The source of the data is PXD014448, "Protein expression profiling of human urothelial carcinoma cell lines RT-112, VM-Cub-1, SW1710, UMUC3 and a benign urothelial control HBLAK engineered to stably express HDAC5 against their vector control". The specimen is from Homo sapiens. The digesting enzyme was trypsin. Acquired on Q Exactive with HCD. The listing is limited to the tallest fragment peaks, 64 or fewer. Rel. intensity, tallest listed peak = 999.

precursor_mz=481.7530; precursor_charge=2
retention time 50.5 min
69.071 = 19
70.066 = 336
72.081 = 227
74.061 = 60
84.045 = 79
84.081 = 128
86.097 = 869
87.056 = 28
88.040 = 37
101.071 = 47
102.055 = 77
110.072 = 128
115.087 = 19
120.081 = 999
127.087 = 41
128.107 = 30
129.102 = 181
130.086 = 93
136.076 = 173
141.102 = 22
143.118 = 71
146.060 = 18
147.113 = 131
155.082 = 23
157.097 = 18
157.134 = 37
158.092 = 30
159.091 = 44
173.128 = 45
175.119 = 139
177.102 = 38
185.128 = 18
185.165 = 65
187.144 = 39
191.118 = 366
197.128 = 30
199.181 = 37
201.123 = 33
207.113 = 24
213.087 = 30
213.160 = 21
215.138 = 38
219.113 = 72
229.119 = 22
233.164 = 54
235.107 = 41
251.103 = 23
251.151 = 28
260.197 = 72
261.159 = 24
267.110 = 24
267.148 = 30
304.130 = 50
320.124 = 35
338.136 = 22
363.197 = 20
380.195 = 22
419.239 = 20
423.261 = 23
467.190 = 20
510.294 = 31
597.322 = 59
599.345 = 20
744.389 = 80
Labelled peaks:
m/z 147.113: y1+
m/z 260.197: y2+
m/z 423.261: y3+
m/z 510.294: y4+
m/z 597.322: y5+
m/z 744.389: y6+
m/z 219.113: b2+
m/z 129.102: y1-H2O+
m/z 130.086: y1-NH3+
m/z 191.118: a2+
m/z 207.113: internal FS-CO
m/z 235.107: internal FS
m/z 251.103: internal SY
m/z 320.124: internal SSY-H2O
m/z 338.136: internal SSY
m/z 84.081: immonium K-NH3
m/z 86.097: immonium L/I
m/z 120.081: immonium F
m/z 136.076: immonium Y
Likeliest peptide: AFFSSYLK [very strong]
Elemental formula: C48H67N9O12
Calculated mass: 961.4909 Da
Precursor mass error: +0.5 ppm
Matched intensity: 60%
Taxon: Homo sapiens
Order taken from the database: A1-F2